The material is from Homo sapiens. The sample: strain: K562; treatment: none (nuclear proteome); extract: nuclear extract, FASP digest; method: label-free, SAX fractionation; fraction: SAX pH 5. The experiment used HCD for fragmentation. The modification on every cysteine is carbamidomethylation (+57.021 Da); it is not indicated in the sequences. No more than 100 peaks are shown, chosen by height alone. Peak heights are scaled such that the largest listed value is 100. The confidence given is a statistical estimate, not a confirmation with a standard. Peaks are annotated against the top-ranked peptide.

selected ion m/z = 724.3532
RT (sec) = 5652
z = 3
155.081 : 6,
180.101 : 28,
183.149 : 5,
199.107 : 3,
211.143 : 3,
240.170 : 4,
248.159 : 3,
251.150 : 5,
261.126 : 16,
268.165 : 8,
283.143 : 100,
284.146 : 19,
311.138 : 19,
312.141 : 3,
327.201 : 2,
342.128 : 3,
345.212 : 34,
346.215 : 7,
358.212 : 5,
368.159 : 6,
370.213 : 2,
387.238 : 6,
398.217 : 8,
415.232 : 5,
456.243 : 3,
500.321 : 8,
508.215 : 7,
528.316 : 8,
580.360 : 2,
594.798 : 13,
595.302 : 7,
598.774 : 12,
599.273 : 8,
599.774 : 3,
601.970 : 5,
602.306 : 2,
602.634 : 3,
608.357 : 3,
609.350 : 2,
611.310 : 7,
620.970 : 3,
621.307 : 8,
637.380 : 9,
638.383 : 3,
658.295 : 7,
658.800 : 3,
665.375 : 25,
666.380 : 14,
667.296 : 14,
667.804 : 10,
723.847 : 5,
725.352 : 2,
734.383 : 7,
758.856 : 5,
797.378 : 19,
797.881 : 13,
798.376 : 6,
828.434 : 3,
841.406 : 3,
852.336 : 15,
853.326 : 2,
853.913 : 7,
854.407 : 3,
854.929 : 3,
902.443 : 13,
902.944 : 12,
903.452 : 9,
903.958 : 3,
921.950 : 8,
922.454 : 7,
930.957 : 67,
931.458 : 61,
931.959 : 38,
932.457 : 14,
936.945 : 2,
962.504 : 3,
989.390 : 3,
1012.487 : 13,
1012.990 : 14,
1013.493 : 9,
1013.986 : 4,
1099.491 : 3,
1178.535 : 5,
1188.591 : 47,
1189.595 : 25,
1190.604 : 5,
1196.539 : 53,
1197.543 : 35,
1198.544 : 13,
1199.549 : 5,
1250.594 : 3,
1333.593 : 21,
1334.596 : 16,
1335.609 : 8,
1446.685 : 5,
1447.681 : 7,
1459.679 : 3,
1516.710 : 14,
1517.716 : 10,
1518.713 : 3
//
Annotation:
248.159: y2 +TK
345.212: y3 +P
611.310: y5 +HE
841.406: y7 +TE
1099.491: y9 +EE
1196.539: y10 +P
598.774: y10++
1333.593: y11 +H
667.296: y11++
1446.685: y12 +I
797.378: y13++ +F
853.913: y14++ +I
902.443: y15++ +P
601.970: y15+++
930.957: y16++ +G
620.970: y16+++
1012.487: y17++ +Y
311.138: b2 +FY
368.159: b3 +G
327.201: y3-H2O
456.243: y4-H2O
1178.535: y10-H2O
658.295: y11-H2O++
921.950: y16-H2O++
283.143: a2
155.081: int GP
183.149: int PI-CO
199.107: int PT
211.143: int PI
251.150: int IH
268.165: int GPI
358.212: int PIF
398.217: int FIH
415.232: int GPIF
608.357: int PIFIH
284.146: a2 isotope
312.141: b2 isotope
346.215: y3 isotope
599.273: y10++ isotope
599.774: y10++ 2nd isotope
602.306: y15+++ isotope
658.800: y11-H2O++ isotope
797.881: y13++ isotope
798.376: y13++ 2nd isotope
902.944: y15++ isotope
903.452: y15++ 2nd isotope
903.958: y15++ 3rd isotope
922.454: y16-H2O++ isotope
931.458: y16++ isotope
931.959: y16++ 2nd isotope
932.457: y16++ 3rd isotope
1012.990: y17++ isotope
1013.493: y17++ 2nd isotope
1013.986: y17++ 3rd isotope
1197.543: y10 isotope
1198.544: y10 2nd isotope
1199.549: y10 3rd isotope
1334.596: y11 isotope
1335.609: y11 2nd isotope
1447.681: y12 isotope
Putative IDs:
1. FYGPIFIHPEETEHEPTK, probability 99%
PTMs: none
Molecular formula: C102H143N23O30
Monoisotopic mass: 2170.0371 Da
Precursor mass error: +0.3 ppm
Explained intensity: 70%
Bonds covered: 13 of 17
Species: Homo sapiens
Observed mass: 2170.038 Da
Residues whose order the peaks leave open: T12-E13, H14-E15, T17-K18